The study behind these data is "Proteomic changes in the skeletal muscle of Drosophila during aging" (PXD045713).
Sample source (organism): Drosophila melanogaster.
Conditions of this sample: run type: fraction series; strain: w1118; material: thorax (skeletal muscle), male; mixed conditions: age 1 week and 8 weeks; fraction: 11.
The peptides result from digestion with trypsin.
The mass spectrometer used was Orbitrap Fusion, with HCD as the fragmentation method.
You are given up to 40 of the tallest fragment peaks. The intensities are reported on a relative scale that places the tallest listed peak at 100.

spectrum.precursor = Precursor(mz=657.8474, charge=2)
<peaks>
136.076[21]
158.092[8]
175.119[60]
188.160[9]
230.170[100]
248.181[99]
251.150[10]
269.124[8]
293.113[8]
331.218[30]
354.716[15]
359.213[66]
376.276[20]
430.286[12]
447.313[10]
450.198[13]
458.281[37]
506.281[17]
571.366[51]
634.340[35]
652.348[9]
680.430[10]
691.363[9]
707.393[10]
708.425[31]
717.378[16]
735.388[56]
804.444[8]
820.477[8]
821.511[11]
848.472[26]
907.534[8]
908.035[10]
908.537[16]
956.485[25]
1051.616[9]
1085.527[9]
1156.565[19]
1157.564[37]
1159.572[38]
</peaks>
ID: [+229.1629]-EFQTIYER
Confidence in the match: firm, 99%
Mods: a TMT 6/10/11-plex tag on the N-terminus
Share of listed intensity explained: 49%
Backbone bonds with an ion: 6 of 7
From protein: Probable arginine--tRNA ligase, cytoplasmic (ArgRS, Q9VXN4)
Location: 322-329
Protein's organism: Drosophila melanogaster
Measured neutral mass: 1313.680 Da
Stretches of unproven order: Y6-E7
Marked peaks:
ion	m/z
cleaved tag	230.17
b1	359.21
y1	175.12
b4	735.39
b3	634.34
a1	331.22
b5	848.47
y7	956.49
imm. Y	136.08
b2	506.28
b4-H2O	717.38
y3-NH3	450.20
a4	707.39
a5	820.48
y1-NH3	158.09